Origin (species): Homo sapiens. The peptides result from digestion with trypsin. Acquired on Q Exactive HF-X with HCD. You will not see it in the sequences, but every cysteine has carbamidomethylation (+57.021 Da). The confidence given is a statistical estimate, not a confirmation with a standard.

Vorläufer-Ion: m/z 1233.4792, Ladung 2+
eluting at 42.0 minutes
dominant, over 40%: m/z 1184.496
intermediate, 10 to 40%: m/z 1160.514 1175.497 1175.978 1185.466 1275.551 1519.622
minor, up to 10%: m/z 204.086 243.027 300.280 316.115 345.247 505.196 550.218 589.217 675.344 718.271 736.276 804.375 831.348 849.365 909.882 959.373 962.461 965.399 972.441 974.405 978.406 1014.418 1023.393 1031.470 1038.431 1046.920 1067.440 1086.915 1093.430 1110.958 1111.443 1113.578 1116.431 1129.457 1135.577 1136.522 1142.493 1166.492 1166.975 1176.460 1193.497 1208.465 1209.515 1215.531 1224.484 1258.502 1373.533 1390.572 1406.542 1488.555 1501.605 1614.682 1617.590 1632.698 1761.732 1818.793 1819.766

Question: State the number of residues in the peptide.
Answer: Its length is 21 residues.

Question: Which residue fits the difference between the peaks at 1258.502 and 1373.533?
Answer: Observed difference: 115.031. Matching residue: aspartate (D). Residue mass: 115.027.

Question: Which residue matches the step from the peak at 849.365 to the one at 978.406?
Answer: The gap comes to 129.041. The residue that fits is glutamate (E), residue mass 129.043.

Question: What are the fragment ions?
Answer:
y5 675.344
y6 804.375
y8 962.461
y9 1129.457
y10 1258.502
y11 1373.533
y12 1488.555
y13 1617.590
y17++ 1023.393
y19++ 1116.431
b5 550.218
b7 736.276
b8 849.365
b9 978.406
b10 1093.430
b11 1208.465
y9-H3PO4 1031.470
y9-H2O 1111.443
y10-H3PO4 1160.514
y11-H3PO4 1275.551
y12-H3PO4 1390.572
y13-H3PO4 1519.622
y14-H3PO4 1632.698
y15-H3PO4 1761.732
y16-H3PO4 1818.793
y16-H3PO4++ 909.882
y17-H3PO4++ 974.405
y19-H3PO4++ 1067.440
y20-H3PO4++ 1110.958
b6-H2O 589.217
b7-H2O 718.271
b8-H2O 831.348
b13-H3PO4 1406.542
b19-H3PO4++ 1046.920
b19-H2O++ 1086.915
p-H3PO4++ 1184.496
p-H2O++ 1224.484
internal-GEE 316.115

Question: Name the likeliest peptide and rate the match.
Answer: {"FSGEEGEIEDDES(+79.97)GTENREEK": "98%"}